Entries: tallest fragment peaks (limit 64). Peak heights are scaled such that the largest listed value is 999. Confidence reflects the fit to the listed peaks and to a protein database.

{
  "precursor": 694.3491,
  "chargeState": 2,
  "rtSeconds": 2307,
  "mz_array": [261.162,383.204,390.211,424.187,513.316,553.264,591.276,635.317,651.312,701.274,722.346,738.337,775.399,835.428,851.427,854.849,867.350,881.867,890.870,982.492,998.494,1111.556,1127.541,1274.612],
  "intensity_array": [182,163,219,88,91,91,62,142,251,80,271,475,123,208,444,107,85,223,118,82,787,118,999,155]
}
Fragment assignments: 651.312 [y5], 738.337 [y6 +S], 851.427 [y7 +L], 998.494 [y8 +F], 1127.541 [y9 +E], 1274.612 [y10 +F], 261.162 [b2 +IF], 424.187 [int. FEF]
Shortlist:
#1 IFEFLSP(ox)EFSR, moderate, 65%
Precursor neutral mass: 1386.684 Da

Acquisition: Sample organism: Arabidopsis thaliana. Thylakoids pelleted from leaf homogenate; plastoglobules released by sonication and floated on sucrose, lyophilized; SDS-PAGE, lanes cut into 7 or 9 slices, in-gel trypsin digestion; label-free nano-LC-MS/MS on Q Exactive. Experimental condition: strain: Col-0; time: 2.5 weeks growth; medium: soil, 16 hour photoperiod. Digestion: trypsin. Acquisition instrument: Q Exactive.